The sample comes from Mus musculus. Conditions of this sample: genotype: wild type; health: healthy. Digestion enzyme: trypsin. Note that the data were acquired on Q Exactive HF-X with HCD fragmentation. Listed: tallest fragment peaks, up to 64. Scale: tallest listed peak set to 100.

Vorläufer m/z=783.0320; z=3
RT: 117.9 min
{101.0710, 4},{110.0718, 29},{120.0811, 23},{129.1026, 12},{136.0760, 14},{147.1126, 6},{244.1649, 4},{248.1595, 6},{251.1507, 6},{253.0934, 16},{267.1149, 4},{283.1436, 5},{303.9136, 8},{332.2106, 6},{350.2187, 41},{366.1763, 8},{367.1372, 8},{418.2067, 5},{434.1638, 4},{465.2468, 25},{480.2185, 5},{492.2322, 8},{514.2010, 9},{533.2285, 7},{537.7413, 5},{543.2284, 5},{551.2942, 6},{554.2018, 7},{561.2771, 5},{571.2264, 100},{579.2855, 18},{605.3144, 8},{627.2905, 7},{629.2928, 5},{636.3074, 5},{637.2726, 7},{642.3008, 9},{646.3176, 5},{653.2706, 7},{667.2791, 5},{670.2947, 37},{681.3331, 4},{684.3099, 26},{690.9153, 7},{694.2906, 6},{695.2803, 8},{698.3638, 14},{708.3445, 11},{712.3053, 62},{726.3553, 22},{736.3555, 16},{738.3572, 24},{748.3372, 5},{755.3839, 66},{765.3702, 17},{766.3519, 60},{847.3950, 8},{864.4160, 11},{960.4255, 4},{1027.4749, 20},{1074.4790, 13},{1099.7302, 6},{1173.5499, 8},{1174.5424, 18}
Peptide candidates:
1. VKDMEDLENVFYQMIDETK (99%)
PTMs: none
Chemical formula: C102H159N23O36S2
Precursor error: -0.8 ppm
Explained intensity: 19%
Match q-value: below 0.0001
Measured neutral mass: 2346.074 Da
Residues whose order the peaks leave open: V1-E8, D16-E17
Peak assignments: 147.11 = y1 | 248.16 = y2 | 492.23 = y4 | 605.31 = y5 | 736.36 = y6 | 864.42 = y7 | 1027.47 = y8 | 1174.54 = y9 | 960.43 = b8 | 1074.48 = b9 | 537.74 = b9 2+ | 1173.55 = b10 | 129.10 = y1-H2O | 847.40 = y7-NH3 | 101.07 = Q immonium | 120.08 = F immonium | 136.08 = Y immonium